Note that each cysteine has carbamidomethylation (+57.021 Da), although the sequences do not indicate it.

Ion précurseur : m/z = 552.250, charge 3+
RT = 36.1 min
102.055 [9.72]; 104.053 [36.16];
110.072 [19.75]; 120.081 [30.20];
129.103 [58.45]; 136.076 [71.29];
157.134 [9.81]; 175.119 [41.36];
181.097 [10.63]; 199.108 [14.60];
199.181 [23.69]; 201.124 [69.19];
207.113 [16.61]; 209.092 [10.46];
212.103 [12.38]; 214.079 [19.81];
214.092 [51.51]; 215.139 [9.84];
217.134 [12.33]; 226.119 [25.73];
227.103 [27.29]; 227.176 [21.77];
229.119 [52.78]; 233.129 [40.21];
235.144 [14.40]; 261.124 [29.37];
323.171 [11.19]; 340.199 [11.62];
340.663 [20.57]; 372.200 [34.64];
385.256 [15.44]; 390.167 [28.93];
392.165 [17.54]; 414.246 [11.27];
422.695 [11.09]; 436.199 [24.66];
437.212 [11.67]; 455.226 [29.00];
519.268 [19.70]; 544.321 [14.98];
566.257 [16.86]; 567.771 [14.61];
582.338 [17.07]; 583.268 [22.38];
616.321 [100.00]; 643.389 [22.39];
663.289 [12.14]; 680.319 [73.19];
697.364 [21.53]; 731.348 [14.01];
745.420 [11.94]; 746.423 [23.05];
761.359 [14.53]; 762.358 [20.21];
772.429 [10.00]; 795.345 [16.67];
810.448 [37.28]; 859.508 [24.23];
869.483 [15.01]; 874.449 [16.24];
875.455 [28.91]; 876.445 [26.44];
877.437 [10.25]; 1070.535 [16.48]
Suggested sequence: MPYEPNKDPFGGM[Oxidation]R, probability 99%
Elemental formula: C72H107N19O22S2
Monoisotopic mass: 1653.7279 Da
Explained intensity: 42%
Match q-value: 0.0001
Source protein: AT-rich interactive domain-containing protein 1B (ARID1B, Q8NFD5)
Position in protein: 1343-1356
Organism: Homo sapiens
Order not shown by the fragments: P2-Y3, P5-K7, G11-M13
Marked peaks:
ion	m/z
y1+	175.119
y4+	436.199
y5+	583.268
y6+	680.319
y6++	340.663
y7+	795.345
y10++	567.771
y13++	762.358
b3+	392.165
y4-CH4SO+	372.200
y5-CH4SO+	519.268
y6-CH4SO+	616.321
y6-NH3+	663.289
y7-CH4SO+	731.348
y10-CH4SO+	1070.535
PNK internal	340.199
PYE internal	390.167
PNKD internal	455.226
immonium E	102.055
immonium M	104.053
immonium F	120.081
immonium Y	136.076
Likely also present: AYPEVLAQGR, 2+, precursor 552.30. Ions: y5+ 544.321, y6+ 643.389, y7+ 772.429, y8+ 869.483

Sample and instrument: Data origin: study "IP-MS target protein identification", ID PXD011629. Monoclonal antibodies were used to immunoprecipitate their target proteins from cell culture extracts, maize or zebrafish tissue lysates. The specific bands, identified by comparison with a negative antibody control on SDS-PAGE and Western blot, were excised and analysed by LC-MS/MS to identify the antigen. Sample details: material: SDS-PAGE gel band of immunoprecipitate; treatment: immunoprecipitation with monoclonal antibody; extract: antibody pull-down, in-gel digest. Digest: trypsin. The peptide ions were fragmented by HCD.